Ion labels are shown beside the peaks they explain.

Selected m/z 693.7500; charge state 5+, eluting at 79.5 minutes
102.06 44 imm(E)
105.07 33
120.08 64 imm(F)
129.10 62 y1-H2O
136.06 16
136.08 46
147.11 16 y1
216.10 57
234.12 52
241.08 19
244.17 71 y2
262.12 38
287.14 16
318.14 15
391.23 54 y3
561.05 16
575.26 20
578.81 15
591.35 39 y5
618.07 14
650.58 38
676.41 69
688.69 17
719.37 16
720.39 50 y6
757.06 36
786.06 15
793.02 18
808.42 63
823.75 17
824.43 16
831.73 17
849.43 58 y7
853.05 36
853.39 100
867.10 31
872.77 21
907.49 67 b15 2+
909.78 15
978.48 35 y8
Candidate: QTEEKEKKEKPKSDKTEEIAEEEETVFPK via the M+1 peak
Confidence: about even
Not ruled out: Q[Deamidated]TEEKEKKEKPKSDKTEEIAEEEETVFPK (less likely)
The extra dalton could be deamidation or an isotope peak.
From protein: Nucleolar RNA helicase 2 (DDX21, Q9NR30)
Location: 26-54

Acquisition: Sample source (organism): Homo sapiens. The sample: strain: K562; material: nuclear fraction; extract: total protein; method: nanoLC-MS/MS Q Exactive Plus, data-dependent. Digestion of the proteins employed trypsin. Ions fragmented via HCD.